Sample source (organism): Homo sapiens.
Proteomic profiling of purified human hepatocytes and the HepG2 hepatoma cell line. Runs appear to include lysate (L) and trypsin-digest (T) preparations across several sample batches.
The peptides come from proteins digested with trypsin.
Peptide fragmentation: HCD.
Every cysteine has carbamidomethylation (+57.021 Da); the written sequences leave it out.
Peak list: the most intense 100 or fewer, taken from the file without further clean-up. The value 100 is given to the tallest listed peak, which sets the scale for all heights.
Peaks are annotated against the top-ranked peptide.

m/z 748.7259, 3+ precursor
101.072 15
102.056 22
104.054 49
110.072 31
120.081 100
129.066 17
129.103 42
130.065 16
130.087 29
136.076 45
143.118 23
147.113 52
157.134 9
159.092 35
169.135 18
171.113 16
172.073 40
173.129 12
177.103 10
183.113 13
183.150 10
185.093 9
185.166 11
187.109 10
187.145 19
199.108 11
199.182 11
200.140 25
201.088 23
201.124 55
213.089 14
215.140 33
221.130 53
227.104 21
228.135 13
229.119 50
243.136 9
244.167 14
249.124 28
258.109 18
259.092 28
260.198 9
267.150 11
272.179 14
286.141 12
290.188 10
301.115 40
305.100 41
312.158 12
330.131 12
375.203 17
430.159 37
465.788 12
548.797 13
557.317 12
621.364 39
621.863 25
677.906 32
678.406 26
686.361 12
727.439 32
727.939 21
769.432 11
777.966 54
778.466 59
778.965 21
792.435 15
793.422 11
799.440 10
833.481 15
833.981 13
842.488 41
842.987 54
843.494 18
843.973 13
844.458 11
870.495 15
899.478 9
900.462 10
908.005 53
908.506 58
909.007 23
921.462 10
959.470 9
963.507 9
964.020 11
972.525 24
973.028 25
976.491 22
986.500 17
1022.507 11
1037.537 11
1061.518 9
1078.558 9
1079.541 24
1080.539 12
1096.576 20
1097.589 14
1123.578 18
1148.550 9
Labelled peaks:
147.113  y1 +K
260.198  y2 +I
465.788  y8^2
621.364  y11^2 +PVD
677.906  y12^2 +I
727.439  y13^2 +V
777.966  y14^2 +T
842.488  y15^2 +E
908.005  y16^2 +M
972.525  y17^2 +E
172.073  b2 +[Carbamyl]-GA
301.115  b3 +E
430.159  b4 +E
129.103  y1-18
130.087  y1-17
833.481  y15-18^2
964.020  y17-17^2
312.158  PVD internal
330.131  AEE internal
102.056  imm. E
104.054  imm. M
621.863  y11^2 iso1
678.406  y12^2 iso1
727.939  y13^2 iso1
778.466  y14^2 iso1
778.965  y14^2 iso2
833.981  y15-18^2 iso1
842.987  y15^2 iso1
843.494  y15^2 iso2
908.506  y16^2 iso1
909.007  y16^2 iso2
973.028  y17^2 iso1
First choice: [Carbamyl]-GAEEMETVIPVDVMRRAGIK
Reliability: 0.99
Precursor mass error: +7.0 ppm
Intensity explained: 44%
From protein: Parkinson disease protein 7 (PARK7, Q99497)
Protein positions: 13-32
Protein's organism: Homo sapiens
Neutral mass: 2243.156 Da